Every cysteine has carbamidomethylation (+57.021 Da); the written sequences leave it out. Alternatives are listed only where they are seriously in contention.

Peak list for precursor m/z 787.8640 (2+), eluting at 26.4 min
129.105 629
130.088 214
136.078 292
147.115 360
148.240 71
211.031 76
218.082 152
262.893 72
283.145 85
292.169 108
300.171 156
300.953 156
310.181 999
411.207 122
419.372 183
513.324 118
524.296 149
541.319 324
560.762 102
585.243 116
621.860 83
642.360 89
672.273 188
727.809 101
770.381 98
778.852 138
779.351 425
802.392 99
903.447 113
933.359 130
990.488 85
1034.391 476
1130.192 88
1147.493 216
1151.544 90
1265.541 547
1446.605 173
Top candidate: KGNQITCTSCDYK
Confidence: 0.99
Other candidates: -
Mods: only the fixed ones
Molecular formula: C63H103N19O24S2
Calculated monoisotopic mass: 1573.6865 Da
Intensity explained: 83%
Cleavages seen: 10 of 12
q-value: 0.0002
From protein: DNA topoisomerase 1 (topA, A0A1D2KVS2)
Protein's organism: Brochothrix thermosphacta
Order taken from the database: G2-N3, C10-D11
What each peak is:
129.105 629 y1-H2O
130.088 214 y1-NH3
136.078 292 imm Y
147.115 360 y1
148.240 71 ?
211.031 76 ?
218.082 152 ?
262.893 72 ?
283.145 85 b3-NH3
292.169 108 y2-H2O
300.171 156 b3
300.953 156 ?
310.181 999 y2
411.207 122 b4-NH3
419.372 183 ?
513.324 118 a5
524.296 149 b5-NH3
541.319 324 b5
560.762 102 ?
585.243 116 y4
621.860 83 ?
642.360 89 b6
672.273 188 y5
727.809 101 ?
770.381 98 ?
778.852 138 parent-H2O++
779.351 425 parent-NH3++
802.392 99 b7
903.447 113 b8
933.359 130 y7
990.488 85 b9
1034.391 476 y8
1130.192 88 ?
1147.493 216 y9
1151.544 90 ?
1265.541 547 b11
1446.605 173 y12

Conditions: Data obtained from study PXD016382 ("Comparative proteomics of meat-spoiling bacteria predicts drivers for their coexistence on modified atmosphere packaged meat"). Experimental condition: material: bacterial cells; medium: meat simulation medium; time: exponential growth phase. Protease for the digest: trypsin. Acquired on Q Exactive HF-X with HCD.